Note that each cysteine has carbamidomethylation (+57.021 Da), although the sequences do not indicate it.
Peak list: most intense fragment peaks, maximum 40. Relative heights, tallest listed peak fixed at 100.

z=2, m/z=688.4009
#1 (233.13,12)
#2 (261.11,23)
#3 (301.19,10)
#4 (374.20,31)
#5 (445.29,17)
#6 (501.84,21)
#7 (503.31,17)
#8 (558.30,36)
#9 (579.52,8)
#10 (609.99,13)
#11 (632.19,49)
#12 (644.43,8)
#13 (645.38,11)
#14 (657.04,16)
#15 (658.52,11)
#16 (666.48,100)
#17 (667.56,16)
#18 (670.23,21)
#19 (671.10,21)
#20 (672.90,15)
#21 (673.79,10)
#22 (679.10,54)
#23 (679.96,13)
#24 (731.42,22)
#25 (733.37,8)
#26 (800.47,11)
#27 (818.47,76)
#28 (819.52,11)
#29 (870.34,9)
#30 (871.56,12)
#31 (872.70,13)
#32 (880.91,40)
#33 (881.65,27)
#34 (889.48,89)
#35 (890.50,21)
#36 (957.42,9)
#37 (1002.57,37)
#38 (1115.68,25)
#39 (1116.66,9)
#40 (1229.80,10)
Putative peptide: IFLLASVEERAK (confidence 99%)
Error: +0.1 ppm
Backbone bonds with an ion: 7 of 11
Protein: Cytidylate kinase (cmk, P38493)
Organism: Bacillus subtilis
Measured neutral mass: 1374.787 Da
Residues whose order the peaks leave open: I1-F2, V7-E8, E9-A11
Interpreted peaks:
#1 (233.13,12) (a2)
#2 (261.11,23) (b2)
#3 (301.19,10) (none)
#4 (374.20,31) (b3 or y3)
#5 (445.29,17) (y8++)
#6 (501.84,21) (y9++)
#7 (503.31,17) (y4)
#8 (558.30,36) (b5 or y10++)
#9 (579.52,8) (none)
#10 (609.99,13) (none)
#11 (632.19,49) (y5 or y11++)
#12 (644.43,8) (none)
#13 (645.38,11) (b6)
#14 (657.04,16) (none)
#15 (658.52,11) (none)
#16 (666.48,100) (none)
#17 (667.56,16) (none)
#18 (670.23,21) (none)
#19 (671.10,21) (none)
#20 (672.90,15) (none)
#21 (673.79,10) (none)
#22 (679.10,54) (p-H2O++)
#23 (679.96,13) (none)
#24 (731.42,22) (y6)
#25 (733.37,8) (none)
#26 (800.47,11) (y7-H2O)
#27 (818.47,76) (y7)
#28 (819.52,11) (y7 13C)
#29 (870.34,9) (none)
#30 (871.56,12) (y8-H2O)
#31 (872.70,13) (none)
#32 (880.91,40) (none)
#33 (881.65,27) (none)
#34 (889.48,89) (y8)
#35 (890.50,21) (y8 13C)
#36 (957.42,9) (none)
#37 (1002.57,37) (y9)
#38 (1115.68,25) (y10)
#39 (1116.66,9) (y10 13C)
#40 (1229.80,10) (b11)

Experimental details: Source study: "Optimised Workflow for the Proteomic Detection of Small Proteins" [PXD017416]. The sample material stems from Bacillus subtilis subsp. subtilis str. 168. Sample conditions: strain: 168 trp+; material: cells; extract: Lys-C digest; method: LTQ Orbitrap Elite, CID. Precursor fragmentation: CID. Fragment masses are of low resolution, good to about 0.5 m/z.